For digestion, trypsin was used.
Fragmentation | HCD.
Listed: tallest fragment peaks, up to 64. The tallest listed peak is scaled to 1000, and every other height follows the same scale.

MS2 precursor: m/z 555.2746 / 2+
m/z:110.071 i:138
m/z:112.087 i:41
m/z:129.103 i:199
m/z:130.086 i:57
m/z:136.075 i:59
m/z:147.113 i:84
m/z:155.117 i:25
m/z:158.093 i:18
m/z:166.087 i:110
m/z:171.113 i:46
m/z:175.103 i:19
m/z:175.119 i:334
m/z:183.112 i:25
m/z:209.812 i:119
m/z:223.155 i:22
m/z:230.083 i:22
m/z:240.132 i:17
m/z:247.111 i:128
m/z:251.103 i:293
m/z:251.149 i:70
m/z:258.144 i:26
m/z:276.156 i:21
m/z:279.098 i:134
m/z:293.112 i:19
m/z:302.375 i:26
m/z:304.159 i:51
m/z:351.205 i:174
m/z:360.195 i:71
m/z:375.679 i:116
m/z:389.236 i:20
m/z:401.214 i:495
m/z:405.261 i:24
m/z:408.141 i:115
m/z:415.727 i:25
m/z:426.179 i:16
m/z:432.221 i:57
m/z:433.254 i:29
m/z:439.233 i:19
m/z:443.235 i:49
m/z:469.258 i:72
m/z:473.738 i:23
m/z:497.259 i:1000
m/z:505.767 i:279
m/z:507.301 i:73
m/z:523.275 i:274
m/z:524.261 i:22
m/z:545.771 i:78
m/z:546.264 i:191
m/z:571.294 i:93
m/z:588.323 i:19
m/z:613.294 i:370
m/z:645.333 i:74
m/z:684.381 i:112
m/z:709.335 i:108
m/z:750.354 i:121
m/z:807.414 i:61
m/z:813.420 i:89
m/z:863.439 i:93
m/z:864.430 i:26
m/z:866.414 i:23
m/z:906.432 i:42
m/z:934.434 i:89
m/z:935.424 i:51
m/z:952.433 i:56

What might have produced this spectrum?
VM[Oxidation]IHPDPER
ID confidence: 99%
Alternative assignments: none

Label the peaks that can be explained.
110.071 is immonium H | 112.087 is immonium R-NH3 | 158.093 is y1-NH3 | 175.119 is y1 | 183.112 is b2-CH4SO | 223.155 is internal IH-CO | 247.111 is b2 | 251.149 is internal IH | 304.159 is y2 | 360.195 is b3 | 375.679 is y6^2 | 401.214 is y3 | 432.221 is y7^2 | 433.254 is b4-CH4SO | 469.258 is a4 | 497.259 is b4 | 523.275 is p-CH4SO^2 | 546.264 is p-H2O^2 | 613.294 is y5 | 645.333 is b6-CH4SO | 709.335 is b6 | 750.354 is y6 | 863.439 is y7 | 935.424 is b8

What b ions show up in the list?
b2, b3, b4, b6 and b8.

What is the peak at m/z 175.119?
The peak at m/z 175.119 comes from y1, that is, the last residue (R), charge 1+.